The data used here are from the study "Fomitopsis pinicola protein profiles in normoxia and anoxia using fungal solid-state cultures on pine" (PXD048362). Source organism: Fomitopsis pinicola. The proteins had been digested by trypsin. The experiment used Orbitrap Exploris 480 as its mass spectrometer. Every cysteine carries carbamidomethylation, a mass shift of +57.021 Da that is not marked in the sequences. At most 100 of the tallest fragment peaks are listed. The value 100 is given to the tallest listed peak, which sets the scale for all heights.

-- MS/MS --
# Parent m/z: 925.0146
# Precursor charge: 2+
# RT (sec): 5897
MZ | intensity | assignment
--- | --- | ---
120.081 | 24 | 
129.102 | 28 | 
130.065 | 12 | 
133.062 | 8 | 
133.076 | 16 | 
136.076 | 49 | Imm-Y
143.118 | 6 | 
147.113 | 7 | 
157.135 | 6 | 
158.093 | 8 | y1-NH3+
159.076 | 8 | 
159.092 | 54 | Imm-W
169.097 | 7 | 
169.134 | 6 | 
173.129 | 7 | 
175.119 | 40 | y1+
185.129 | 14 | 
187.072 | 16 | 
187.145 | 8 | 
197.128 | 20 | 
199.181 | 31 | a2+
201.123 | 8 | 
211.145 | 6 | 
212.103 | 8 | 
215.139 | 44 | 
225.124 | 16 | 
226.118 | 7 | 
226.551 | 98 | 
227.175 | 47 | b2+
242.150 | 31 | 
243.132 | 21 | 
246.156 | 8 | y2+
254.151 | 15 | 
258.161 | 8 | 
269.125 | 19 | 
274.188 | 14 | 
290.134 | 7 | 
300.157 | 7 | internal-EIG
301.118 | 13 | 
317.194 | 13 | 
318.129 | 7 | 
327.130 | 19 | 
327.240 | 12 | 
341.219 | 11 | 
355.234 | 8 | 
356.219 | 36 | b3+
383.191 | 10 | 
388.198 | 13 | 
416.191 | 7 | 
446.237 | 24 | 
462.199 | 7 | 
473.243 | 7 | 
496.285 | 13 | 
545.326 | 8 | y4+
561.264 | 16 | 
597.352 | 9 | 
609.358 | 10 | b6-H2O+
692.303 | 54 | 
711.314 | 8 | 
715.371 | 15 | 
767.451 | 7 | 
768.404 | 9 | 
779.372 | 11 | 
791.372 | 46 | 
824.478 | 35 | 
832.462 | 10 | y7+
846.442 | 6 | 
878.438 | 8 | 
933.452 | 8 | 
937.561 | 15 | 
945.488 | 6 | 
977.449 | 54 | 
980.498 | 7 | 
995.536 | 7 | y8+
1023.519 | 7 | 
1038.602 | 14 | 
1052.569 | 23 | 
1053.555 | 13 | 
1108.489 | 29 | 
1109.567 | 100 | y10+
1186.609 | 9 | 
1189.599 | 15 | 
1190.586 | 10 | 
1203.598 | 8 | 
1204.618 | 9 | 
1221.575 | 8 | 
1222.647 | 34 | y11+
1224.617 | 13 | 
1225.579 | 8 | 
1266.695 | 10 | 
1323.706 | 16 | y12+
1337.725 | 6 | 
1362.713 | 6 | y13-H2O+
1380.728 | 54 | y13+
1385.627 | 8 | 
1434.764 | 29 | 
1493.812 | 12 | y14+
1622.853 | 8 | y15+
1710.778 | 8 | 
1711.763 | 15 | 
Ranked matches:
#1 ILEIGTLGGYSSIWLAR - near certain, 99%
Elemental formula: C86H137N21O24 | Theoretical neutral mass: 1848.0145 Da | Precursor mass error: +0.1 ppm | Matched intensity: 31% | Bond coverage: 11 of 16 | Order taken from the database: S11-I13, W14-L15